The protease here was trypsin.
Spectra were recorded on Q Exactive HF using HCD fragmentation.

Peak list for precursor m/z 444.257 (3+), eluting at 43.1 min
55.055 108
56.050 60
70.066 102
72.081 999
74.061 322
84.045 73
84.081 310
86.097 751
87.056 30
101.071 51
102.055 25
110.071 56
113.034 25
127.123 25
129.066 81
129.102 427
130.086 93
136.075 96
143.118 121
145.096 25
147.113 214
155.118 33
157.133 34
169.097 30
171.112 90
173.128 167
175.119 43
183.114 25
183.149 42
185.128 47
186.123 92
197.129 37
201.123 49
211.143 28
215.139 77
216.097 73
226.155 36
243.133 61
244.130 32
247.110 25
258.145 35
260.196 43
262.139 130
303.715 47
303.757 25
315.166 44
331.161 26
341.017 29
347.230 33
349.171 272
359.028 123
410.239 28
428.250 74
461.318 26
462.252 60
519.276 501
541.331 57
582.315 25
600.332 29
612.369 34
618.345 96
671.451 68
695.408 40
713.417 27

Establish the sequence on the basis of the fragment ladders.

Since the precursor at m/z 444.257 has charge 3+, its neutral mass is 1329.749 Da.

y series, read from the C-terminus, starting from water plus a proton (19.018):
y1 147.113: +128.095 = K
y2 262.139: +115.026 = D
y3 349.171: +87.032 = S
y4 462.252: +113.081 = L/I
y5 519.276: +57.024 = G
y6 618.345: +99.069 = V
From the final y ion to the whole peptide (MH+): 712.41 = a gap (residues unknown)

Here is the b series, read from the N-terminus and starting from a proton (1.007):
b2 186.123: +185.116 = perhaps G + K (order unknown)
b3 315.166: +129.043 = E
b4 428.250: +113.084 = L/I
b5 541.331: +113.081 = L/I
b6 612.369: +71.038 = A
b7 713.417: +101.048 = T

Reading, N- to C-terminus: (185.116 Da)ELLATVGLSDK (unresolved stretches are given as masses). Each L may be isoleucine.

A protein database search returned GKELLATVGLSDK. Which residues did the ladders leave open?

185.116 Da is GK, whose residues add up to 185.116.
Peptide mass: 1329.750 Da (calculated).

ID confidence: very high
Fragment ions: immonium V = 72.08, immonium L/I = 86.10, y5+ = 519.28, y1-H2O+ = 129.10, y1++ = 74.06, immonium K-NH3 = 84.08, y3+ = 349.17, y1+ = 147.11, int(TV-CO) = 173.13, y2+ = 262.14, int(GL-CO) = 143.12, y6+ = 618.35, y1-NH3+ = 130.09, b2+ = 186.12, int(GL) = 171.11, int(EL-CO) = 215.14, b4+ = 428.25, immonium E-H2O = 84.05, int(EL) = 243.13, y4+ = 462.25, b5+ = 541.33, int(TV) = 201.12, int(LA) = 185.13, b3+ = 315.17, b7-H2O+ = 695.41, int(KE) = 258.15, int(LA-CO) = 157.13, b6+ = 612.37, y2-H2O+ = 244.13, b2-NH3+ = 169.10, y6-H2O+ = 600.33, b4-H2O+ = 410.24, b7+ = 713.42, y3-H2O+ = 331.16, int(TV-H2O) = 183.11, immonium E = 102.06